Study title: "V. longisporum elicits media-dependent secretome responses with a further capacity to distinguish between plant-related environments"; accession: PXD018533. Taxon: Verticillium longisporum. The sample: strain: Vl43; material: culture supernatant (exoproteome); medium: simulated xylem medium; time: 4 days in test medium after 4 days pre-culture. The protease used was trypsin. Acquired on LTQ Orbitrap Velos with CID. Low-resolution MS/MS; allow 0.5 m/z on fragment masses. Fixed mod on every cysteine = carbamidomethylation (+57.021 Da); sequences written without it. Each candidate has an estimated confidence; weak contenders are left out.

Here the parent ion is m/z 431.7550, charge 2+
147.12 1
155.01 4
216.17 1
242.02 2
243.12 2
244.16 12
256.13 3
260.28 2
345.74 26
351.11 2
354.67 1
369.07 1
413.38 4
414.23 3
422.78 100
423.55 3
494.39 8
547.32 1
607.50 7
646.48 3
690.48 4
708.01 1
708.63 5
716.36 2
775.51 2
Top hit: GPTLAYLK
Confidence in the match: 99%
Molecular formula: C41H67N9O11
Calculated monoisotopic mass: 861.4960 Da
Intensity explained: 82%
Cleavages seen: 5 of 7
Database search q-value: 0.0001
Observed mass: 861.495 Da
Order taken from the database: G1-P2, A5-Y6
Fragment assignments:
y1: 147.12
b2: 155.01
b3: 256.13
y2: 260.28
y6-H2O++: 345.74
b4-H2O: 351.11
precursor-H2O++: 422.78
y4: 494.39
y5: 607.50
y6-H2O: 690.48
y6: 708.63
b7: 716.36